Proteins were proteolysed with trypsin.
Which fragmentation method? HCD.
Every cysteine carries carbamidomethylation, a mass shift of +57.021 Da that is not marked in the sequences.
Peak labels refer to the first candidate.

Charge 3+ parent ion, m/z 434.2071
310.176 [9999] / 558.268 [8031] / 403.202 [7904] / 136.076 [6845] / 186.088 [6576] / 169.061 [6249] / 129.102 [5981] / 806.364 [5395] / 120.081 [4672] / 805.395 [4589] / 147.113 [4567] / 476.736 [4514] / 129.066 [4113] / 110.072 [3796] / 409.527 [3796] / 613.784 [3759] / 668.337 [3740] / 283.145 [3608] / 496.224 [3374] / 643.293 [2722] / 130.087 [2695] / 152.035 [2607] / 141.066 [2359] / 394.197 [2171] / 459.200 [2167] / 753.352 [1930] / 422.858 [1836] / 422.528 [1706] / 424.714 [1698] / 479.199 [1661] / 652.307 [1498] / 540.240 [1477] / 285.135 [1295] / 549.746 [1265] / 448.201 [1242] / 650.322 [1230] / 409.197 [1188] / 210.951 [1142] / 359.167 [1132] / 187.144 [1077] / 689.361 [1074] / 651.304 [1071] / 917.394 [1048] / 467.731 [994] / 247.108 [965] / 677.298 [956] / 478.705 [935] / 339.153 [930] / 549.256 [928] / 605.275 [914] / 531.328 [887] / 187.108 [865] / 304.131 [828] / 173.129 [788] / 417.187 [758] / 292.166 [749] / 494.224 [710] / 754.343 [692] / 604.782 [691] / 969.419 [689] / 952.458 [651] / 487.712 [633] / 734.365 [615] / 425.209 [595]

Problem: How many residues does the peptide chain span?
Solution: Residue count: 10.

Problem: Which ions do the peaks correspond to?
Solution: 310.176 = y_2 | 558.268 = y_8++ | 403.202 = y_6++ | 136.076 = immonium Y | 186.088 = b_2 | 169.061 = b_2-NH3 | 129.102 = y_1-H2O | 120.081 = immonium F | 805.395 = y_6 | 147.113 = y_1 | 476.736 = y_7++ | 110.072 = immonium H | 613.784 = y_9-NH3++ | 668.337 = y_5 | 496.224 = b_4 | 130.087 = y_1-NH3 | 394.197 = y_6-H2O++ | 285.135 = internal FH | 448.201 = internal YFH | 650.322 = y_5-H2O | 359.167 = internal SRD | 651.304 = y_5-NH3 | 467.731 = y_7-H2O++ | 292.166 = y_2-H2O | 952.458 = y_7 | 487.712 = b_8-NH3++

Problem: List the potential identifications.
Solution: GQYFHSRDYK [0.99]

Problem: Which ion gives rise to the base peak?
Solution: The ion at m/z 310.176 is y_2, corresponding to the last 2 residues (YK), charge 1+.